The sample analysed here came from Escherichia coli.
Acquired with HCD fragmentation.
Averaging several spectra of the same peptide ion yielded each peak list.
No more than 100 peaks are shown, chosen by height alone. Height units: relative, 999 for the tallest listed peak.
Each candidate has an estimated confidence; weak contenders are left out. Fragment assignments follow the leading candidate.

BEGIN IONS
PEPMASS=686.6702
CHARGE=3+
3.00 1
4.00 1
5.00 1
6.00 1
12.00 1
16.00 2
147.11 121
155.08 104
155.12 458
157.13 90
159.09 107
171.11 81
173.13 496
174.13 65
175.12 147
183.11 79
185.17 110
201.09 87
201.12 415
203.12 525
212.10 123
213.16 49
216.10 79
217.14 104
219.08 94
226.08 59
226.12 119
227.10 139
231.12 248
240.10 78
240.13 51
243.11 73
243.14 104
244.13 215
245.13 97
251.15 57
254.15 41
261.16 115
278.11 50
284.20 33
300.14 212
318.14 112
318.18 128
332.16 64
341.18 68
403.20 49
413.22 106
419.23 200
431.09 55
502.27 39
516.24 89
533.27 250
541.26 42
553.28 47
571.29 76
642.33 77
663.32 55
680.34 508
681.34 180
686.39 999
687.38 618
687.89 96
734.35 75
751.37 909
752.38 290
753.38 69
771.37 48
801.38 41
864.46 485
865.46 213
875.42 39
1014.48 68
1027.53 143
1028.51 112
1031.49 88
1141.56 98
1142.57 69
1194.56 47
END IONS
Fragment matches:
y1: 147.11
y2: 261.16
y3: 318.18
y4: 419.23
y5: 533.27
y6: 680.34
y7: 751.37
y8: 864.46
y9: 1027.53
y10: 1141.56
y10^2: 571.29
b2: 231.12
b3: 318.14
b5: 502.27
b10: 1031.49
b11: 1194.56
y2-NH3: 244.13
y5-NH3: 516.24
y6-NH3: 663.32
y6-NH3^2: 332.16
y7-NH3: 734.35
b3-H2O: 300.14
b4-H2O: 413.22
b7-H2O: 642.33
b8-H2O: 771.37
a2: 203.12
internal-SI-CO: 173.13
internal-SI-H2O: 183.11
internal-AE: 201.09
internal-SI: 201.12
internal-NT: 216.10
internal-MS: 219.08
internal-QN: 243.11
internal-NY: 278.11
internal-MSIA: 403.20
internal-SI-CO+i: 174.13
y6+i: 681.34
y7+i: 752.38
y7+2i: 753.38
y8+i: 865.46
y10+i: 1142.57
Proposed peptide: VMSIASAEQNYLAFNTGNK (confidence 99%)
Formula: C89H140N24O30S
Monoisotopic mass: 2056.9888 Da
Explained intensity: 63%
Bonds covered: 13 of 18
Residues whose order the peaks leave open: V1-M2, I4-A5, S6-Q9